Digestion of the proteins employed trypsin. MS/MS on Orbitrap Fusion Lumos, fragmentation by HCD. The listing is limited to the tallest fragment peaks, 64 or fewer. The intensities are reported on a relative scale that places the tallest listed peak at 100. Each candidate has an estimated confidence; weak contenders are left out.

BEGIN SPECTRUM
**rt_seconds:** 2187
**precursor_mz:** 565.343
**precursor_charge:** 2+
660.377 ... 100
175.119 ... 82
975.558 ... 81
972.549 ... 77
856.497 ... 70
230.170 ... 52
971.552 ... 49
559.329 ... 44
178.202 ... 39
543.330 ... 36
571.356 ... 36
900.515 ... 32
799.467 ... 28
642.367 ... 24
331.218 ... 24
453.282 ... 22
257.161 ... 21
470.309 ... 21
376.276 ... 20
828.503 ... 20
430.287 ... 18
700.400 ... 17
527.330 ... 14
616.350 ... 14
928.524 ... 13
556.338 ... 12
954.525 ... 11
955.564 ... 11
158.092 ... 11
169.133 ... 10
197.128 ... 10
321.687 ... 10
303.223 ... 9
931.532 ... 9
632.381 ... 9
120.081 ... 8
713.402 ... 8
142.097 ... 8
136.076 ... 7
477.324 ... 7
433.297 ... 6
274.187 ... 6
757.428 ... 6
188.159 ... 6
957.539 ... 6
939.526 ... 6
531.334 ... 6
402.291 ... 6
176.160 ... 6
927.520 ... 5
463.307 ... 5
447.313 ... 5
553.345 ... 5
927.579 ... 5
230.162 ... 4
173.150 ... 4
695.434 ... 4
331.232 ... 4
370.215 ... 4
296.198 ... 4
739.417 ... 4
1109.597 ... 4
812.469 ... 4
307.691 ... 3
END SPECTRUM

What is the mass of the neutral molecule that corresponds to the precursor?
The neutral mass is 1128.671 Da, from (m/z − 1.00728) × 2.

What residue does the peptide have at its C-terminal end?
Arginine [R].

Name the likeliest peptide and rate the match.
(tmt)-TVETPVVR, probability 0.99

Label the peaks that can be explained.
158.092 = y1-NH3, 169.133 = internal PV-CO, 175.119 = y1, 197.128 = internal PV, 230.170 = cleaved tag, 257.161 = y2-NH3, 274.187 = y2, 296.198 = internal PVV, 303.223 = a1, 331.218 = b1, 402.291 = a2, 430.287 = b2, 453.282 = y4-NH3, 470.309 = y4, 531.334 = a3, 553.345 = y5-H2O, 556.338 = precursor-H2O++, 559.329 = b3, 571.356 = y5, 632.381 = a4, 642.367 = b4-H2O, 660.377 = b4, 700.400 = y6, 739.417 = b5-H2O, 757.428 = b5, 799.467 = y7, 828.503 = a6, 856.497 = b6, 955.564 = b7

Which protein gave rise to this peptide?
Damage-control phosphatase ARMT1 (Armt1, A6H630), residues 238 to 245.